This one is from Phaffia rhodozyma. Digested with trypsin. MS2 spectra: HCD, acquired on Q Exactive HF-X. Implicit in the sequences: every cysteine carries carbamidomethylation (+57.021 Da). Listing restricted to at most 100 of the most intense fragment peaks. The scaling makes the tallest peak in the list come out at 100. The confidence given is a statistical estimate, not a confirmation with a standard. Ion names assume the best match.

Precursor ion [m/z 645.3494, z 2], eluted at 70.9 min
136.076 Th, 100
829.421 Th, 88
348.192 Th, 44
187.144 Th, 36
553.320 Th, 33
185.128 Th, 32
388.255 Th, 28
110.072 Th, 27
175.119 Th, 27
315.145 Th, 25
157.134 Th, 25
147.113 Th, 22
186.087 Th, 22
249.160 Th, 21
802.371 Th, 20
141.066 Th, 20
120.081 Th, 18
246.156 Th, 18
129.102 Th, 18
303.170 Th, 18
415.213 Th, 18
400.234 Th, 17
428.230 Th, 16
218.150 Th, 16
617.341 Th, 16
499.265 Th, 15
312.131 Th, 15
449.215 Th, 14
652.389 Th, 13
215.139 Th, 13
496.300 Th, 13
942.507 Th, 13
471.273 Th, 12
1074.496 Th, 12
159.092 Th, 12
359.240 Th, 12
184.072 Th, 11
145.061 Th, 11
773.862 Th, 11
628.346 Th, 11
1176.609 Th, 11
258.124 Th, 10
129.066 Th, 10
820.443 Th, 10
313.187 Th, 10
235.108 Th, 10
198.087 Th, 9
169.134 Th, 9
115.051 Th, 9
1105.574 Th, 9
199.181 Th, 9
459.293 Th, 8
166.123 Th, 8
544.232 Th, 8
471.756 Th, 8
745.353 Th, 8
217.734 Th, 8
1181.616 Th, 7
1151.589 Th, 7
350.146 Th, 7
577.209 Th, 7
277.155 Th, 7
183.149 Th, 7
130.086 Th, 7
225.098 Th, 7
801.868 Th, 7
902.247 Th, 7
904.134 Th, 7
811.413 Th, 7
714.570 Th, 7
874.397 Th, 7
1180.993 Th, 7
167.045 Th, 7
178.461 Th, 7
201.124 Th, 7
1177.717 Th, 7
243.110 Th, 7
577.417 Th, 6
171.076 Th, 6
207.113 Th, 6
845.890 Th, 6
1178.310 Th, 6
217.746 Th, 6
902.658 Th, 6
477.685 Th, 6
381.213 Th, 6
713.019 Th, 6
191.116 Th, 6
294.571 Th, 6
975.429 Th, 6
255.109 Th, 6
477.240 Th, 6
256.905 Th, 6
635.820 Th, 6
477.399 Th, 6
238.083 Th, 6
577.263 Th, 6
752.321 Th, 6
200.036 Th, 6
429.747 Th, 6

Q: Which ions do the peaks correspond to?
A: 147.113 y1+ +K, 381.213 y3+ +SF, 617.341 y5+ +HV, 829.421 y7+ +PD, 415.213 y7++, 942.507 y8+ +L, 471.756 y8++, 1105.574 y9+ +Y, 1176.609 y10+ +A, 185.128 b2+ +LA, 348.192 b3+ +Y, 129.102 y1-H2O+, 130.086 y1-NH3+, 277.155 y2-NH3+, 811.413 y7-H2O+, 157.134 a2+, 350.146 PDH internal, 449.215 PDHV internal, 110.072 imm(H), 120.081 imm(F), 136.076 imm(Y)

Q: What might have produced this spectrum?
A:
- LAYLPDHVSFK - 0.99

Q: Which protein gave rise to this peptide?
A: Probable quinone oxidoreductase (A0A0F7SNX5), residues 114 to 124.

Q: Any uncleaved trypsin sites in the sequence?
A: No missed sites.

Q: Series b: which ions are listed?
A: b2 and b3.